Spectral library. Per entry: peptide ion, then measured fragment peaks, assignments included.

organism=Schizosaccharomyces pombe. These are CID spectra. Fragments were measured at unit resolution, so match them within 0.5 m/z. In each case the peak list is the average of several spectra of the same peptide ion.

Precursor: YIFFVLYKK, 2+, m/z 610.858
(355.20,100)
(944.50,94) y7
(945.50,52) y7 13C
(249.20,38) a2
(473.00,30) y7++
(356.10,28)
(797.50,25) y6
(601.50,24)
(575.60,24)
(650.60,22) y5
(267.10,21)
(593.30,19)
(777.60,19)
(569.70,17)
(779.00,15)
(598.50,15)
(798.50,14) y6 13C
(551.40,13) y4
(438.30,13) y3
(599.70,13)
(602.30,13)
(277.10,12) b2
(592.30,12)
(584.50,10)
(596.50,10)
(529.30,10)
(576.20,9)
(783.40,8) b6
(583.60,8)
(221.10,8)
(670.40,8) b5
(651.50,7) y5 13C
(570.80,7)
(603.00,7)
(946.40,7)
(567.40,7)
(371.10,6)
(281.00,6)
(595.40,6)
(566.30,6)
(642.40,6)
(379.30,6)
(552.20,6)
(588.90,6)
(511.80,6)
(841.60,5)
(587.10,5)
(784.70,5)
(292.20,5)
(789.90,5)
(643.50,5)
(832.50,5)
(581.60,5)
(590.20,5)
(738.30,5)
(497.50,4)
(574.40,4)
(664.90,4)
(543.30,4)
(947.30,4)
(560.40,4)
(747.40,4)
(799.50,4)
(557.20,4)
(801.70,4)
(633.70,4)
(757.50,4)
(479.90,4)
(509.30,4)
(548.20,4)
(748.80,4)
(424.40,4)
(654.80,4)
(926.60,4)
(597.40,4)
(250.20,4)
(695.10,4)
(528.00,3)
(284.90,3)
(802.40,3)
(714.00,3)
(755.20,3)
(579.80,3)
(722.50,3)
(534.10,3)
(539.60,3)
(1057.60,3)
(262.10,3)
(414.90,3)
(639.20,3)
(399.40,3)
(756.30,3)
(788.70,3)
(705.50,3)
(796.10,3)
(672.80,3)
(813.70,3)
(555.20,3)
(794.00,3)
(268.00,3)
Confidence: 99%